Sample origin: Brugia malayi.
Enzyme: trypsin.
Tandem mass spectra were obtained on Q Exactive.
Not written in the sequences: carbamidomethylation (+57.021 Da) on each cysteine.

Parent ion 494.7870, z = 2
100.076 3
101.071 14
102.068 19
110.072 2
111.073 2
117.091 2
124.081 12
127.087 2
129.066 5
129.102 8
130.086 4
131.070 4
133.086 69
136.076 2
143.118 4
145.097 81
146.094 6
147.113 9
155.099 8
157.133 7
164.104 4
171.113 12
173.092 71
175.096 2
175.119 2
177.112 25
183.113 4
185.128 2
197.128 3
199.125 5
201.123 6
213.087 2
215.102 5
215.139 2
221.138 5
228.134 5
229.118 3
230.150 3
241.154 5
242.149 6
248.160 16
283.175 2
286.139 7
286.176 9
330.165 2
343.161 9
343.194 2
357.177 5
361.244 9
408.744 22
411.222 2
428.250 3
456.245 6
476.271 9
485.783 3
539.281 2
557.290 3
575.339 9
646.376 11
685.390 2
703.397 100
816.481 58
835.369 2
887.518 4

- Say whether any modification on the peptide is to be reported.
  No.

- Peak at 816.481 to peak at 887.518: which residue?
  That is a gap of 71.037, so it matches alanine (A) (residue mass 71.037).

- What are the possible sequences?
  TAIGAVDLTK 99%

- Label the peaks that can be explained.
  * 101.071 = internal GA-CO
* 129.066 = internal GA
* 129.102 = y1-H2O
* 130.086 = y1-NH3
* 143.118 = internal IG-CO
* 145.097 = a2
* 147.113 = y1
* 157.133 = internal AI-CO
* 171.113 = internal IG
* 173.092 = b2
* 185.128 = internal AI
* 197.128 = internal LT-H2O
* 201.123 = internal DL-CO
* 215.102 = internal VD
* 215.139 = internal LT
* 228.134 = internal GAV
* 229.118 = internal DL
* 230.150 = y2-H2O
* 242.149 = internal AIG
* 248.160 = y2
* 286.139 = internal AVD
* 286.176 = b3
* 330.165 = internal DLT
* 343.161 = internal GAVD
* 343.194 = b4
* 361.244 = y3
* 408.744 = y8^2
* 476.271 = y4
* 485.783 = precursor-H2O^2
* 575.339 = y5
* 646.376 = y6
* 685.390 = y7-H2O
* 703.397 = y7
* 816.481 = y8
* 887.518 = y9

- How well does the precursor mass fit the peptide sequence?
  From the calculated m/z, 494.7873, an error of -0.6 ppm follows.

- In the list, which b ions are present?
  b2, b3 and b4.

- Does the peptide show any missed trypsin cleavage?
  None present.